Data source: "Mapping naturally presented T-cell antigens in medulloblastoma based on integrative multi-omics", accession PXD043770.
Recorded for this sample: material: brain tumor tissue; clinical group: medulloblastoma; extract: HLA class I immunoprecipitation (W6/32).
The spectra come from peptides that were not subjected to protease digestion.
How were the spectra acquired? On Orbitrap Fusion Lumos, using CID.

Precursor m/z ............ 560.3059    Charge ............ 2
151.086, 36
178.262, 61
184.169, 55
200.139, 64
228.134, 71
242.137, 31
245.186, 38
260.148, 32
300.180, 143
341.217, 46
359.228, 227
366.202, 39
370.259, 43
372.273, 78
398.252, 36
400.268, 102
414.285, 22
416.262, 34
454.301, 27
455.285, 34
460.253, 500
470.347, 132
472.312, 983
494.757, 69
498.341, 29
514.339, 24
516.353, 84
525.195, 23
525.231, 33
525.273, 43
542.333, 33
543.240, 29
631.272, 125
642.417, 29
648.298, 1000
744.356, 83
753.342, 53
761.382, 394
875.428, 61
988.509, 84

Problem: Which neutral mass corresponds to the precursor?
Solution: Neutral mass: 1118.597 Da; formula: (m/z − 1.00728) × 2.

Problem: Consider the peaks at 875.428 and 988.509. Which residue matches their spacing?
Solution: Subtraction gives 113.081, which matches the residue mass of leucine or isoleucine (L/I) (113.084).

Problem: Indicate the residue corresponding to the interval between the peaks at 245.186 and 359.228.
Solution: Peak-to-peak difference 114.042; matches asparagine (N), residue mass 114.043.

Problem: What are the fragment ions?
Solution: 245.186 y2 +LL, 359.228 y3 +N, 472.312 y4 +I, 642.417 y6 +GI, 648.298 b6, 761.382 b7 +I, 875.428 b8 +N, 988.509 b9 +L, 341.217 y3-H2O, 454.301 y4-H2O, 455.285 y4-NH3, 631.272 b6-NH3, 744.356 b7-NH3, 200.139 int. IN-CO, 228.134 int. IN

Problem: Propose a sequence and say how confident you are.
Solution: AYNEGIINLL - highly likely; else ANDSFLIGGLL - less likely
The fragments do not clearly separate these candidates.

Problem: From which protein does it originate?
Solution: Phosphatidylinositol-binding clathrin assembly protein (PICALM, Q13492), residues 210 to 219.

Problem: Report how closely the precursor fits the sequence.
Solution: That is an error of +0.1 ppm, since the calculated m/z is 560.3059.